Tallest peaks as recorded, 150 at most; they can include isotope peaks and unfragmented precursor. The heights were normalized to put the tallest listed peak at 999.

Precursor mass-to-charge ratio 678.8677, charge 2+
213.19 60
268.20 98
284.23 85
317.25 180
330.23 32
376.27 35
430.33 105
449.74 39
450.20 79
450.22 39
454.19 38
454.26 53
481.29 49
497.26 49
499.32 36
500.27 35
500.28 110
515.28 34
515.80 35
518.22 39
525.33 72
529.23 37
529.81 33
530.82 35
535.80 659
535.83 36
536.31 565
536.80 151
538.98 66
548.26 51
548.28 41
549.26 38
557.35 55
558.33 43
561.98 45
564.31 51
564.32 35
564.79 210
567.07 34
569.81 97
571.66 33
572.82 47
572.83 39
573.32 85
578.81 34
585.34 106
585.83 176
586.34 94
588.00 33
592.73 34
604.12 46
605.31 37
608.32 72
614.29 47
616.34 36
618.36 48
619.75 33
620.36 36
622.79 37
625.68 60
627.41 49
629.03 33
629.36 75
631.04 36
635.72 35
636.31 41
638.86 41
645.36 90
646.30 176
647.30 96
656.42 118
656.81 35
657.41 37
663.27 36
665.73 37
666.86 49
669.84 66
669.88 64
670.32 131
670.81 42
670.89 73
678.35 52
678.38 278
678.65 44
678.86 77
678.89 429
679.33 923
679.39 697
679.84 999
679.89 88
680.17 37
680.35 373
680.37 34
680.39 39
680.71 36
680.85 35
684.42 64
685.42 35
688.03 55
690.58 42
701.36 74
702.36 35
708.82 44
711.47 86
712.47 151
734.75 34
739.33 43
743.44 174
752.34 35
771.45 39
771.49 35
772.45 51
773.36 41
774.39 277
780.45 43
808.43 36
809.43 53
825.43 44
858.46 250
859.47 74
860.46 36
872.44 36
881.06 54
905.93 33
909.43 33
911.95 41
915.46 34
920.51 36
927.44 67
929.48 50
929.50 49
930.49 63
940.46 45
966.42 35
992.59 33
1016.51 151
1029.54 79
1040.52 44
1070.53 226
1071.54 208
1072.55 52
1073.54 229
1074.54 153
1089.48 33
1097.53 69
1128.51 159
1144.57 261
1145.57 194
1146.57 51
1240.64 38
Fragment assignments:
- 317.25: y(3) +GKL
- 430.33: y(4) +L
- 656.42: y(6) +PE
- 743.44: y(7) +S
- 858.46: y(8) +D
- 929.48: y(9) +A
- 1016.51: y(10) +S
- 1073.54: y(11) +G
- 1144.57: y(12) +A
- 629.36: y(13)++ +L
- 213.19: b(2) +VL
- 284.23: b(3) +A
- 499.32: b(6) +GSA
- 614.29: b(7) +D
- 701.36: b(8) +S
- 927.44: b(10) +PE
- 1040.52: b(11) +L
- 1097.53: b(12) +G
- 1240.64: y(13)-NH3
- 481.29: b(6)-H2O
- 780.45: b(9)-H2O
- 909.43: b(10)-H2O
- 669.84: precursor-H2O++
- 702.36: b(8) isotope
- 859.47: y(8) isotope
- 1074.54: y(11) isotope
- 1145.57: y(12) isotope
What it could be:
#1 VLAGSADSPELGKL, 99%
Mods: none
Formula: C59H101N15O21
Calculated mass: 1355.7296 Da
Share of listed intensity explained: 19%
Protein match: Synemin (SYNM, O15061)
Protein positions: 1428-1441
Protein's organism: Homo sapiens
Order not shown by the fragments: P9-E10, K13-L14

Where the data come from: Species of origin: Homo sapiens. Proteogenomic atlas of the healthy human neural retina, combining long-read RNA sequencing, whole-genome sequencing and shotgun proteomics to find novel transcript and protein isoforms. Neural retina from three donors without visual impairment was digested with several proteases to maximise coverage and searched against a custom database of predicted novel open reading frames. Recorded for this sample: material: neural retina; clinical group: healthy (no visual impairment). Peptides were generated by digestion with chymotrypsin. Instrument for these spectra: timsTOF Pro 2. Fragment tolerance: 0.5 m/z.